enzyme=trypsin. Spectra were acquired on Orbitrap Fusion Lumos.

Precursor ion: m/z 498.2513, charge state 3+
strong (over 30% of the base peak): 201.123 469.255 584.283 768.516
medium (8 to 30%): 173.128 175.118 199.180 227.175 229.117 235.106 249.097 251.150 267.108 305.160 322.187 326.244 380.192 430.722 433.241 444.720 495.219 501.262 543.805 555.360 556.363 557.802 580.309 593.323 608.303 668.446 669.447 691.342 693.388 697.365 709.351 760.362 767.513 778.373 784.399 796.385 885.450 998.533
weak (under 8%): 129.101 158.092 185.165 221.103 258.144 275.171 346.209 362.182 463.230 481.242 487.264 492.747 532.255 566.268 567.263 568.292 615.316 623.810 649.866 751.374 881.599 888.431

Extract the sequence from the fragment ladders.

The 3+ precursor at m/z 498.2513 corresponds to a neutral mass of 1491.732 Da.

y ladder, starting at 19.018 for water plus a proton, read from the C-terminus:
y1 175.118: +156.100 = R
y2 322.187: +147.069 = F
y3 469.255: +147.068 = F
y4 584.283: +115.028 = D
y5 697.365: +113.082 = L/I
y6 784.399: +87.034 = S
y7 885.450: +101.051 = T
y8 998.533: +113.083 = L/I
Remaining mass between the last y ion and MH+: 494.21 = a stretch of undetermined residues

b series read N-terminus first; origin at a proton (1.007):
b2 229.117: +228.110 = a gap that fits D + L/I, or E + V, or M + P (order open)
b4 495.219: +266.102 = a gap that fits E + H (order open)
b5 608.303: +113.084 = L/I
b6 709.351: +101.048 = T
b7 796.385: +87.034 = S

Partial sequence: <gap 228.110><gap 266.102>LTSLDFFR. L is written for L/I.

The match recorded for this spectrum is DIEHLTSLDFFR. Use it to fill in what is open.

228.110 Da is DI, whose residues add up to 228.111.
266.102 Da is EH, whose residues add up to 266.102.
Whole peptide: calculated 1491.736 Da, measured 1491.732.

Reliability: 0.99
Explained peaks: 175.118 -> y1 | 322.187 -> y2 | 469.255 -> y3 | 584.283 -> y4 | 697.365 -> y5 | 784.399 -> y6 | 885.450 -> y7 | 998.533 -> y8 | 229.117 -> b2 | 495.219 -> b4 | 608.303 -> b5 | 709.351 -> b6 | 796.385 -> b7 | 158.092 -> y1-NH3 | 305.160 -> y2-NH3 | 566.268 -> y4-H2O | 623.810 -> y10-H2O^2+ | 691.342 -> b6-H2O | 778.373 -> b7-H2O | 201.123 -> a2 | 580.309 -> a5 | 249.097 -> internal EH-H2O | 251.150 -> internal HL | 267.108 -> internal EH | 362.182 -> internal IEH-H2O | 380.192 -> internal IEH | 481.242 -> internal EHLT